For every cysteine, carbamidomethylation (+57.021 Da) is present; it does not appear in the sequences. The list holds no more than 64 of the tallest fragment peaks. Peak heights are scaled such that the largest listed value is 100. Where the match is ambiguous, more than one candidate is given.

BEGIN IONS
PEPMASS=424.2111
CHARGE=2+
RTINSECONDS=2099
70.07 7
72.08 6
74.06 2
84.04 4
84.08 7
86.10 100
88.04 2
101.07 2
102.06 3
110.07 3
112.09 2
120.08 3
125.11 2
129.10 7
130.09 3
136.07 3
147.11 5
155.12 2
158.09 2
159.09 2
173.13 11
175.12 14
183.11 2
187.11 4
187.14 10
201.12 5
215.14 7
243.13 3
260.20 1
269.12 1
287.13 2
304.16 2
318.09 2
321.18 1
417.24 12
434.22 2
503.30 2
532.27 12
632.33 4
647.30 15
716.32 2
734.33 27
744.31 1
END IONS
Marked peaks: {"86.10": "immonium L/I", "734.33": "y6", "647.30": "y5", "175.12": "y1", "532.27": "y4", "417.24": "y3", "173.13": "a2", "215.14": "internal LE-CO", "201.12": "b2", "84.04": "immonium E-H2O", "243.13": "internal LE", "102.06": "immonium E", "318.09": "internal SDD", "716.32": "y6-H2O", "287.13": "y2-NH3", "304.16": "y2", "158.09": "y1-NH3", "183.11": "b2-H2O", "112.09": "immonium R-NH3", "88.04": "immonium D"}
Leading candidate: LSDDLER
Confidence: 0.98
Precursor mass error: -0.8 ppm | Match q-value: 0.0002 | Order not shown by the fragments: none

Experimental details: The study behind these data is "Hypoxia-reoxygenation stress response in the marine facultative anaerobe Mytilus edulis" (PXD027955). Sampled organism(s): Mytilus edulis. Sample details: material: digestive gland mitochondria; extract: phosphoprotein enrichment; treatment: hypoxia-reoxygenation (10 min anoxia, 15 min reoxygenation). Cleaved with trypsin. Measurements were performed with Q Exactive as the instrument.